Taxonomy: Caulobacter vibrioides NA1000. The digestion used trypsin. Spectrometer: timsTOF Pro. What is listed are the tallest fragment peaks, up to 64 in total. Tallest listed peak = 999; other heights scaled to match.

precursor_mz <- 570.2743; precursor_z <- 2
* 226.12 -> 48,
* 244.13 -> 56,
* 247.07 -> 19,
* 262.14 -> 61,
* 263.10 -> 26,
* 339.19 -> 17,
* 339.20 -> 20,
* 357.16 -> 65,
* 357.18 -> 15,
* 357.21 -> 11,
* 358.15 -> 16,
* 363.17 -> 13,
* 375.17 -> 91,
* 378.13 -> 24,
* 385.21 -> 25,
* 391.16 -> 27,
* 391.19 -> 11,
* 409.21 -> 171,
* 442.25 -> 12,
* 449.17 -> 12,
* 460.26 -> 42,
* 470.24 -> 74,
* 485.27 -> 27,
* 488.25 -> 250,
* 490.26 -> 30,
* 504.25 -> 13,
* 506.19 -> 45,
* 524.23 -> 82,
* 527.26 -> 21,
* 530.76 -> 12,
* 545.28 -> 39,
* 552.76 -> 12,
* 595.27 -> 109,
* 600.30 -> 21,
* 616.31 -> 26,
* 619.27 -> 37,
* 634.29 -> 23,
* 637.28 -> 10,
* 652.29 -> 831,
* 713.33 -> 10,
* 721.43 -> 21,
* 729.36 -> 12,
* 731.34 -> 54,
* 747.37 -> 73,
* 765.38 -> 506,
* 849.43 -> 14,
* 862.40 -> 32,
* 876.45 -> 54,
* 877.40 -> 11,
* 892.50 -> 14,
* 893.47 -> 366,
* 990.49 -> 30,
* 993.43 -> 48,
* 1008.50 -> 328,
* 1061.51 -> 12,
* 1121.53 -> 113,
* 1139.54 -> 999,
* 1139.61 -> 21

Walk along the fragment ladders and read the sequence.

Neutral mass 1138.534 Da (precursor m/z 570.2743, 2+).

y series, read from the C-terminus, starting from water plus a proton (19.018):
y2 262.14: +243.12 = a gap consistent with D + K, or R + S
y3 409.21: +147.07 = F
y4 524.23: +115.02 = D
y5 595.27: +71.04 = A
y6 652.29: +57.02 = G
y7 765.38: +113.09 = L/I
y8 893.47: +128.09 = K
y9 1008.50: +115.03 = D
Remainder from the last y ion to MH+: 131.04 = M

We read the b series from the N-terminus, starting from a proton (1.007):
b2 247.07: +246.06 = a gap consistent with D + M
b3 375.17: +128.10 = K
b4 488.25: +113.08 = L/I
b5 545.28: +57.03 = G
b6 616.31: +71.03 = A
b7 731.34: +115.03 = D
b9 993.43: +262.09 = a gap consistent with D + F, or M + M
MH+ less water exceeds the last b ion by 128.10, corresponding to K

From b 993.43, y 262.14 and the neutral mass: 115.02 = D

The spectrum matches MDKIGADFDK, whose calculated mass is 1138.533 Da. Caveat: nothing in these steps tells L from I.

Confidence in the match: confident, 99%
Peak annotations: 262.14 -> y2; 409.21 -> y3; 524.23 -> y4; 595.27 -> y5; 652.29 -> y6; 765.38 -> y7; 893.47 -> y8; 1008.50 -> y9; 247.07 -> b2; 375.17 -> b3; 488.25 -> b4; 545.28 -> b5; 616.31 -> b6; 731.34 -> b7; 993.43 -> b9; 244.13 -> y2-H2O; 634.29 -> y6-H2O; 747.37 -> y7-H2O; 876.45 -> y8-NH3; 990.49 -> y9-H2O; 357.16 -> b3-H2O; 358.15 -> b3-NH3; 470.24 -> b4-H2O; 527.26 -> b5-H2O; 713.33 -> b7-H2O; 460.26 -> a4; 1139.54 -> precursor; 263.10 -> int. DF; 357.18 -> int. IGAD; 357.21 -> int. DKI; 378.13 -> int. DFD; 391.16 -> int. GADF